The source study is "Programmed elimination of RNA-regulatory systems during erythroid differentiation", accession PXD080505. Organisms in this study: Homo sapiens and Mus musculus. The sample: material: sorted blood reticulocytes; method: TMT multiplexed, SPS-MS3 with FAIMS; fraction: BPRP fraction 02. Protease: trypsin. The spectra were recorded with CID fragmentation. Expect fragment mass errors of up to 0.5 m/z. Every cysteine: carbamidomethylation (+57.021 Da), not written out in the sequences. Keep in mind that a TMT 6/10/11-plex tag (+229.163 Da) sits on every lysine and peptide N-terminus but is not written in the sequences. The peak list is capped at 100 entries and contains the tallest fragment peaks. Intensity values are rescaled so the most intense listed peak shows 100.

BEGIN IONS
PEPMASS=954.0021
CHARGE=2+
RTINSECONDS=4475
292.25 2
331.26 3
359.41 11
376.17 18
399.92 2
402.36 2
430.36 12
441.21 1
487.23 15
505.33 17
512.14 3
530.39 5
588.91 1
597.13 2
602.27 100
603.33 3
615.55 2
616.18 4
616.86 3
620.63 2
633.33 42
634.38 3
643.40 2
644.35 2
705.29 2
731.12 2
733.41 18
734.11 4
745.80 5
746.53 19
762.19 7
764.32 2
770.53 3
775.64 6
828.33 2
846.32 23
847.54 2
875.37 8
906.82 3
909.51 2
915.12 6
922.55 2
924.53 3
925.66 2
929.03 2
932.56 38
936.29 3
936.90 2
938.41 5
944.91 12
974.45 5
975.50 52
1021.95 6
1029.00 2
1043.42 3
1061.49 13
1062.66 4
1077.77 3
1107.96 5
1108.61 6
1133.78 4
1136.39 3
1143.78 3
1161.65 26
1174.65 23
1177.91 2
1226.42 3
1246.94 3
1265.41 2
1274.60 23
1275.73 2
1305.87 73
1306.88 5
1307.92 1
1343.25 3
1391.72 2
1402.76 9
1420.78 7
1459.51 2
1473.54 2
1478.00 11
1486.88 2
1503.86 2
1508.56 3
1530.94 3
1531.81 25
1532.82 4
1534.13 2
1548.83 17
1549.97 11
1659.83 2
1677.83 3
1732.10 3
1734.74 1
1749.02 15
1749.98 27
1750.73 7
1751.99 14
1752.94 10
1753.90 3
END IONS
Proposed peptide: EAGDMLEWIQEK (prob. 99%)
PTMs: only the fixed ones | Theoretical neutral mass: 1905.9912 Da | Error: -0.8 ppm | Bonds covered: 11 of 11 | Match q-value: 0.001 | Stretches of unproven order: none
Labelled peaks: 331.26 a1, 359.41 b1 or y1-NH3, 376.17 y1, 402.36 a2, 430.36 b2, 487.23 b3, 505.33 y2, 602.27 b4, 603.33 b4 M+1, 633.33 y3, 634.38 y3 M+1, 733.41 b5, 746.53 y4, 846.32 b6, 932.56 y5, 944.91 precursor-H2O++, 975.50 b7, 1061.49 y6, 1062.66 y6 M+1, 1161.65 b8, 1174.65 y7, 1274.60 b9, 1275.73 b9 M+1, 1305.87 y8, 1306.88 y8 M+1, 1402.76 b10, 1420.78 y9, 1478.00 y10, 1530.94 y11-H2O, 1531.81 b11, 1532.82 b11 M+1, 1548.83 y11, 1549.97 y11 M+1